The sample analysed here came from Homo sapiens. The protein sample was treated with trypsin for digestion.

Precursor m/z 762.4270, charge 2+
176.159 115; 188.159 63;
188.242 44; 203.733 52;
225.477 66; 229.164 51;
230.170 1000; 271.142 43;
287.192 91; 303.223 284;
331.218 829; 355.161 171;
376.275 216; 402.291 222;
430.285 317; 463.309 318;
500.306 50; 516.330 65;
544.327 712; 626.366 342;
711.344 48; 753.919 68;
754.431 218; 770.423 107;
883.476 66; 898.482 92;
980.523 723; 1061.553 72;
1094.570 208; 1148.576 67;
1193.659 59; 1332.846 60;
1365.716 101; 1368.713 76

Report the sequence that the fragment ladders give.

The precursor ion at m/z 762.4270 carries charge 2+, so its neutral mass is 1522.839 Da.

y series, read from the C-terminus, beginning at water plus a proton (19.018):
y1 376.275: +357.257 = K(+229.16)
y2 463.309: +87.034 = S
y3 626.366: +163.057 = Y
y4 754.431: +128.065 = Q
y5 883.476: +129.045 = E
y6 980.523: +97.047 = P
y7 1094.570: +114.047 = N
From the final y ion to the whole peptide (MH+): 429.28 = a gap that may be L/I + S, or T + V, after taking off the terminal +229.16 (this step gives no order)

The b ions, taken from the N-terminus, build up from a proton (1.007):
b1 331.218: +330.211 = T with the terminal +229.16
b2 430.285: +99.067 = V
b3 544.327: +114.042 = N
b5 770.423: +226.096 = a gap that may be E + P (this step gives no order)
b6 898.482: +128.059 = Q
b7 1061.553: +163.071 = Y
b8 1148.576: +87.023 = S
(MH+ - H2O) less the final b ion: 357.26 = K(+229.16)

So the match is [TMT6plex]-TVNPEQYSK[TMT6plex], and its mass works out to 1522.840 Da.

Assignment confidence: 99%
Fragment annotation: intact tag at 230.170, a1 at 303.223, b1 at 331.218, PEQ internal at 355.161, y1 at 376.275, a2 at 402.291, b2 at 430.285, y2 at 463.309, a3 at 516.330, b3 at 544.327, y3 at 626.366, precursor-NH3^2 at 753.919, y4 at 754.431, b5 at 770.423, y5 at 883.476, b6 at 898.482, y6 at 980.523, b7 at 1061.553, y7 at 1094.570, b8 at 1148.576